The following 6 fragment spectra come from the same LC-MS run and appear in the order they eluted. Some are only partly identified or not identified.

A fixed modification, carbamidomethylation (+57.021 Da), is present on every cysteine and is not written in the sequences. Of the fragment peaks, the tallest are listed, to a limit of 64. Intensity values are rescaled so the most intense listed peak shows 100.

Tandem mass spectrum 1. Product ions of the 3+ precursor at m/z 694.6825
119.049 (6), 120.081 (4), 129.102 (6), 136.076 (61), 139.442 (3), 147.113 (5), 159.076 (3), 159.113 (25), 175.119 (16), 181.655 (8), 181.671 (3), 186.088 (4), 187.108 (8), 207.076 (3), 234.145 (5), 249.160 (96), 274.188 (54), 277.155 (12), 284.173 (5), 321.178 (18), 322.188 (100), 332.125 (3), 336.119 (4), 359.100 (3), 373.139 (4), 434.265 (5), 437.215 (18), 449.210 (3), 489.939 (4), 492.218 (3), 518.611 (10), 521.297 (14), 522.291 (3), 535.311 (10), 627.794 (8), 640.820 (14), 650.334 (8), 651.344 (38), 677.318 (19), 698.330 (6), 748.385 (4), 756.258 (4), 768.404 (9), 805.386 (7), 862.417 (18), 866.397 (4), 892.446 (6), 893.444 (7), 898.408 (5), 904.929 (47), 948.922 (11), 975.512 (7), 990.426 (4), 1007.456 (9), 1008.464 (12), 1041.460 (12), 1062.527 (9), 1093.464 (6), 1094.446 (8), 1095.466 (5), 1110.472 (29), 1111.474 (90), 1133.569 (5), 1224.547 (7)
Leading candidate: GQLDDSRPGN(+0.98)GRPVTAADVR [60%]
Neutral mass: 2081.026 Da
Ion assignments: 175.119 = y1 | 186.088 = b2 | 274.188 = y2 | 521.297 = y10²⁺ | 627.794 = b12²⁺ | 768.404 = y15-H2O²⁺ | 892.446 = y17²⁺ | 904.929 = b18²⁺ | 1041.460 = b10

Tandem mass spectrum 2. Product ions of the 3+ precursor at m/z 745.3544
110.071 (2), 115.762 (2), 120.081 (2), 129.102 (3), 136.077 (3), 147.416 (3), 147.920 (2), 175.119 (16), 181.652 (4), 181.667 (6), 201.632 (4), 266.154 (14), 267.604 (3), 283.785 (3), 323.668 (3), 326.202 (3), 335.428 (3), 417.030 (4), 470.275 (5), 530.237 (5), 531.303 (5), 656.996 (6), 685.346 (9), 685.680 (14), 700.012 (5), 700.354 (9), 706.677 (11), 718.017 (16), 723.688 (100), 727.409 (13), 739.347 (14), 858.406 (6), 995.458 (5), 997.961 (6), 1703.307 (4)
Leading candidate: DM(+15.99)AGRFEVHAQTVEDEARR isolated at M+1 [90%]
Formula: C91H145N31O33S
Calculated monoisotopic mass: 2232.0342 Da
Share of listed intensity explained: 58%
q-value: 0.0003
Neutral mass: 2233.041 Da (M+1 peak)
Ion assignments: 110.071 = imm H | 120.081 = imm F | 175.119 = y1 | 201.632 = y3²⁺ | 266.154 = y4²⁺ | 323.668 = y5²⁺ | 530.237 = b9²⁺ | 531.303 = y4 | 706.677 = y18³⁺ | 723.688 = parent-CH4SO³⁺ | 739.347 = parent-NH3³⁺ | 858.406 = b8-CH4SO

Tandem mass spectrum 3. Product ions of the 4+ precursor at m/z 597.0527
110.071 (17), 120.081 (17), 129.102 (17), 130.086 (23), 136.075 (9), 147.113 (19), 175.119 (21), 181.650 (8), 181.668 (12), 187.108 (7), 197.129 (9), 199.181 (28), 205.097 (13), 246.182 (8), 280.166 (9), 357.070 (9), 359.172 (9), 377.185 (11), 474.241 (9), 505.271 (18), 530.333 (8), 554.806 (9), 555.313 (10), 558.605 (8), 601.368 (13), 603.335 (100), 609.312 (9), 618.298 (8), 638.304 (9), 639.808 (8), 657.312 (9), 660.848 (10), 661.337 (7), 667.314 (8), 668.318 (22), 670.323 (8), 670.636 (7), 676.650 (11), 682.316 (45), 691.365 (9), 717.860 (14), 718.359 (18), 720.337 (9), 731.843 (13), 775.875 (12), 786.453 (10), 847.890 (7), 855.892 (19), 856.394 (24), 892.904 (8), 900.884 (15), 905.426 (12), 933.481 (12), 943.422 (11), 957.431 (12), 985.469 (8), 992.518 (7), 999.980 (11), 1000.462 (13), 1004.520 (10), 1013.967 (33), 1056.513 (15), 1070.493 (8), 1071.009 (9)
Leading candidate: LLEAQQQLANSEVHGQAGGGLVK and a calcium ion in place of two protons (+37.947 Da), position not fixed by the fragments [40%]
Neutral mass: 2384.182 Da
Ion assignments: 110.071 = imm H | 129.102 = y1-H2O | 130.086 = y1-NH3 | 147.113 = y1 | 199.181 = a2 | 246.182 = y2 | 530.333 = y6 | 555.313 = b5 | 601.368 = y7 | 720.337 = y21³⁺ | 786.453 = y9 | 892.904 = b16²⁺ | 985.469 = b19²⁺ | 1013.967 = b20²⁺ | 1070.493 = b21²⁺ | 1071.009 = y21-H2O²⁺

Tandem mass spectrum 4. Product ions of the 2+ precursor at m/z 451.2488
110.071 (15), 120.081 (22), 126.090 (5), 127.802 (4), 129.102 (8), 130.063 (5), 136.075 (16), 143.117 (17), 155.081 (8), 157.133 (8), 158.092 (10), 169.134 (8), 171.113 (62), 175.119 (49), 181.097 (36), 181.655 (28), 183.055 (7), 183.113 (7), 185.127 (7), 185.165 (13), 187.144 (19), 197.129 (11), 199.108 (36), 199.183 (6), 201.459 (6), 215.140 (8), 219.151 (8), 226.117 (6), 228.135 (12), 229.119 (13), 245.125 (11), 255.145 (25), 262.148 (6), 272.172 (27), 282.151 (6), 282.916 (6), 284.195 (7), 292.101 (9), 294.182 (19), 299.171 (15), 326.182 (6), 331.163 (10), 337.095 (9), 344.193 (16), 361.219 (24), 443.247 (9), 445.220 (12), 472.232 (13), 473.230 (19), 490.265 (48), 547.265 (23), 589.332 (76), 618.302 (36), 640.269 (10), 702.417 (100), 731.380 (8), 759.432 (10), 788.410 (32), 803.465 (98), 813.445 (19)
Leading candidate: LGLAGW(+31.99)PR [90%]
Formula: C41H64N12O11
Calculated monoisotopic mass: 900.4818 Da
Share of listed intensity explained: 28%
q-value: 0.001
Species: Mycobacterium tuberculosis
Neutral mass: 900.483 Da
Ion assignments: 143.117 = a2 | 158.092 = y1-NH3 | 171.113 = b2 | 175.119 = y1 | 255.145 = y2-NH3 | 272.172 = y2 | 284.195 = b3 | 299.171 = internal-GLAG | 472.232 = y3-H2O | 547.265 = y4 | 618.302 = y5 | 731.380 = y6 | 788.410 = y7

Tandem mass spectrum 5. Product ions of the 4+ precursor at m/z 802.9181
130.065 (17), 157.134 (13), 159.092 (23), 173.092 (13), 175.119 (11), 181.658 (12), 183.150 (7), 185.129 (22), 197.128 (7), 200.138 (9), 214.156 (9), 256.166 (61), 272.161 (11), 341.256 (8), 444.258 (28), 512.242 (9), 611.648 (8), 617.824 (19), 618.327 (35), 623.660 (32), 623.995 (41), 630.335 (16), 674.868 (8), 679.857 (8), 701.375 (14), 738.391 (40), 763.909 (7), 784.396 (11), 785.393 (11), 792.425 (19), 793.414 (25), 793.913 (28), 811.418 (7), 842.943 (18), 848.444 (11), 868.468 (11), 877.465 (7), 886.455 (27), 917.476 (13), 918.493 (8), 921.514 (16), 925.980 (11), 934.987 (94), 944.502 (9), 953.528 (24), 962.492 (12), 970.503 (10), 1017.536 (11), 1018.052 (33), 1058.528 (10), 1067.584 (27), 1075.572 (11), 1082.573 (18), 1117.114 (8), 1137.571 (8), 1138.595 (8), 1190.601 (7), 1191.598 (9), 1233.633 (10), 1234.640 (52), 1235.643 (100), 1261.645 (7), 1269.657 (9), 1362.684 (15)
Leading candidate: VGPLTIGTLDDWAPSTGSTVSWRPSAVAHTK isolated at M+1 [60%]
Neutral mass: 3207.643 Da (M+1 peak)
Ion assignments: 159.092 = imm W | 272.161 = internal-TIG | 623.660 = y18³⁺ | 623.995 = y18³⁺ iso1 | 763.909 = y14²⁺ | 792.425 = y15²⁺ | 793.414 = y8-NH3 | 842.943 = y16²⁺ | 886.455 = y17²⁺ | 925.980 = y18-H2O²⁺ | 934.987 = y18²⁺ | 970.503 = y19²⁺ | 1082.573 = b11 | 1190.601 = b23-H2O²⁺

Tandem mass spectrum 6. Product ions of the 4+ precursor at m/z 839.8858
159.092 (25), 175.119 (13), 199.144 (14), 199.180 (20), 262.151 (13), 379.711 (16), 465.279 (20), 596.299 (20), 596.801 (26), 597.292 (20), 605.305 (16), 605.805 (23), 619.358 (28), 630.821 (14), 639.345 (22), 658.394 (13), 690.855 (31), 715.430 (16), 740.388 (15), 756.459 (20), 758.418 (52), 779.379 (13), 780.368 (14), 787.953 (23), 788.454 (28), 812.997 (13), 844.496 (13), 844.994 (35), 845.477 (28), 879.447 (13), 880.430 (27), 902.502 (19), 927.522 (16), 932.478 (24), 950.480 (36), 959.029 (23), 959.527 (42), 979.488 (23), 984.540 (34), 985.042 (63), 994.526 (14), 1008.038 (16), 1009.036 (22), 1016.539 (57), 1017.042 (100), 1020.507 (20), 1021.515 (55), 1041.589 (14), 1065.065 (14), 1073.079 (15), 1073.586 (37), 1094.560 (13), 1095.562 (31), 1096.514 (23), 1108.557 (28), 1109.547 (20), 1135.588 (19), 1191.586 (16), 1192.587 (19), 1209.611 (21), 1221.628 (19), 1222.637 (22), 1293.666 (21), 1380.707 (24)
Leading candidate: unassigned
Neutral mass: 3355.514 Da

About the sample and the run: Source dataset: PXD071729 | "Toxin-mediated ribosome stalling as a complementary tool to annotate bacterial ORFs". Sample: Mycobacterium tuberculosis H37Rv. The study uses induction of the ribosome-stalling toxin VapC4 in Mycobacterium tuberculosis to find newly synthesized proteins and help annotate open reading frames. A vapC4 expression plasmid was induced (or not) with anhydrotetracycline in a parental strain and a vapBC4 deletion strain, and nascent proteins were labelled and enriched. Proteins were proteolysed with trypsin. Data acquired on Orbitrap Eclipse.